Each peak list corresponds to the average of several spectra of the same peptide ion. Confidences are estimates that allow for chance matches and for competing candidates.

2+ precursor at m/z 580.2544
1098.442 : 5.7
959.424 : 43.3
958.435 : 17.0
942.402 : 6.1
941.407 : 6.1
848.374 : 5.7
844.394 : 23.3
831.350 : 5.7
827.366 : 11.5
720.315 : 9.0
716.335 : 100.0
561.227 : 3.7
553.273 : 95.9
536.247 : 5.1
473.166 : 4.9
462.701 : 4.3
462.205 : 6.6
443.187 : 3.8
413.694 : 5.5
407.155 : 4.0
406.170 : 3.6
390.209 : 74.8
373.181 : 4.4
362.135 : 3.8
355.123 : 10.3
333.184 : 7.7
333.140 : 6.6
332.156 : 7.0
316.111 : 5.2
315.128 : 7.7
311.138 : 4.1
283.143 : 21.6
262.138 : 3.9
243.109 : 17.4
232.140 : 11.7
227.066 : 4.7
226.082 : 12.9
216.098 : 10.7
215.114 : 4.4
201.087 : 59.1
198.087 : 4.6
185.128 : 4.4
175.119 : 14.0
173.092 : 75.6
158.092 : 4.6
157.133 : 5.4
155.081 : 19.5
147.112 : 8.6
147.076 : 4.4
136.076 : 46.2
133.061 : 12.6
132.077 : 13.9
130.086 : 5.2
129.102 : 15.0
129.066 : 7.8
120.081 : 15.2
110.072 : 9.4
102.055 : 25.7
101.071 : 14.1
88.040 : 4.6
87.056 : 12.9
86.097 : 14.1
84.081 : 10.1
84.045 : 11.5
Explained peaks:
- 175.119: y1 +R
- 232.140: y2 +G
- 333.184: y3 +T
- 390.209: y4 +G
- 553.273: y5 +Y
- 716.335: y6 +Y
- 844.394: y7 +Q
- 959.424: y8 +N(deam)
- 201.087: b2 +AE
- 316.111: b3 +N(deam)
- 158.092: y1-NH3
- 215.114: y2-NH3
- 373.181: y4-NH3
- 536.247: y5-NH3
- 827.366: y7-NH3
- 413.694: y7-H2O 2+
- 941.407: y8-H2O
- 942.402: y8-NH3
- 173.092: a2
- 198.087: internal GTG-H2O
- 216.098: internal GTG
- 407.155: internal N(deam)QY
- 84.045: imm. E-H2O
- 101.071: imm. Q
- 102.055: imm. E
- 136.076: imm. Y
Sequences that fit:
* AEN(deam)QYYGTGR (95%)
Mods: deamidation on N3
Formula: C49H70N14O19
Monoisotopic mass: 1158.4942 Da
Explained intensity: 67%
Bonds covered: 8 of 9
Protein: Small ribosomal subunit protein uS9 (rpsI, P0A7X3)
Protein positions: 2-11
Species: Escherichia coli

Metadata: The sample originates from Escherichia coli. Method used for fragmentation: HCD.